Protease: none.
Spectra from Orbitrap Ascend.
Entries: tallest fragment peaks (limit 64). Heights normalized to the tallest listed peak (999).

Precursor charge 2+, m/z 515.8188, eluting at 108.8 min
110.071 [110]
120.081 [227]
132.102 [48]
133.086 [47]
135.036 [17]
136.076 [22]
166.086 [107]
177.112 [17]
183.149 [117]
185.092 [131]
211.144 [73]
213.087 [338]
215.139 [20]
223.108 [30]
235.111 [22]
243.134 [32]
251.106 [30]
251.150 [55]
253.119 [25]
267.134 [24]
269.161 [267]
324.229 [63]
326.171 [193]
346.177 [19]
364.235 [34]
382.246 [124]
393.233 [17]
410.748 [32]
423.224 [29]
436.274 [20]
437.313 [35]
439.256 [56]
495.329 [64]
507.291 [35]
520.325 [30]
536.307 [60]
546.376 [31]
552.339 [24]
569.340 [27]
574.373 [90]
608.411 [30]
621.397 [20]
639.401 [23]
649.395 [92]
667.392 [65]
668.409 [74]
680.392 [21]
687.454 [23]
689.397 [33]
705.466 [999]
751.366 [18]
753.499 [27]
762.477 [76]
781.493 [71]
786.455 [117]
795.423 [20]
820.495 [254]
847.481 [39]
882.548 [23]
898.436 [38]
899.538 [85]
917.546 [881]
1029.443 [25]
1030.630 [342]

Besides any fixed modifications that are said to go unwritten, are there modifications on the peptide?
None to report.

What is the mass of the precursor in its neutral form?
The neutral mass is 1029.623 Da, from (m/z − 1.00728) × 2.

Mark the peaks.
y1: 132.10
y2: 269.16
y3: 382.25
y4: 495.33
y5: 608.41
y6: 705.47
y7: 820.50
y7++: 410.75
y8: 917.55
b2: 211.14
b3: 326.17
b4: 423.22
b5: 536.31
b6: 649.40
b7: 762.48
b8: 899.54
y2-H2O: 251.15
y3-H2O: 364.24
a2: 183.15
a6: 621.40
precursor: 1030.63
int. PD-CO: 185.09
int. PD: 213.09
int. PII: 324.23
int. PIII: 437.31
int. DPII: 439.26
int. PIIIH: 574.37
H immonium: 110.07

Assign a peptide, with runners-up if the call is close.
LPDPIIIHL - confident

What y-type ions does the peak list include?
y1, y2, y3, y4, y5, y6, y7 and y8.

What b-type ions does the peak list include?
b2, b3, b4, b5, b6, b7 and b8.

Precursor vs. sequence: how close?
The theoretical m/z is 515.8184, which gives an error of +0.8 ppm.